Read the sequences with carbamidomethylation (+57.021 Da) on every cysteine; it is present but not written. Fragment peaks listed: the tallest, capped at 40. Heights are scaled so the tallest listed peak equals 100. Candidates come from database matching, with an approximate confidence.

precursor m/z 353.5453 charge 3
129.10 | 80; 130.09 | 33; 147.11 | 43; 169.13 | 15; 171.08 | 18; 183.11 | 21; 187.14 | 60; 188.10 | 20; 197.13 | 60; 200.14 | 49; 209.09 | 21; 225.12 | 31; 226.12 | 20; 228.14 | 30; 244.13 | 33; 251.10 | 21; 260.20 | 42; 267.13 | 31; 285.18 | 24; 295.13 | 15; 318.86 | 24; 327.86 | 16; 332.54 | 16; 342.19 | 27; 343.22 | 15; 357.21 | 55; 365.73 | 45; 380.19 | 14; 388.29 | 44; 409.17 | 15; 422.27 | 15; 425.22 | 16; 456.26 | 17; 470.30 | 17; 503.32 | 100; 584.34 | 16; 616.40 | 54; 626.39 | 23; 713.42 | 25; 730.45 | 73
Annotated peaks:
mz,ion
147.11,y1 +K
260.20,y2 +L
388.29,y3 +K
503.32,y4 +D
616.40,y5 +I
730.45,y6 +N
365.73,y6++
422.27,y7++ +L
129.10,y1-H2O
130.09,y1-NH3
713.42,y6-NH3
357.21,y6-NH3++
425.22,b4-H2O
188.10,a2
200.14,internal-LN-CO
228.14,internal-LN
244.13,internal-DK
470.30,internal-IDKL
Plausible peptides:
1) NTLNIDKLK (99%)
Molecular formula: C46H83N13O15; Bond coverage: 7 of 8; Source protein: Nucleoporin p58/p45 (NUP58, Q9BVL2); Position in protein: 304-312; Stretches of unproven order: N1-T2

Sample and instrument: Taxonomy: Homo sapiens. The proteins were cleaved with trypsin. Fragmented using HCD.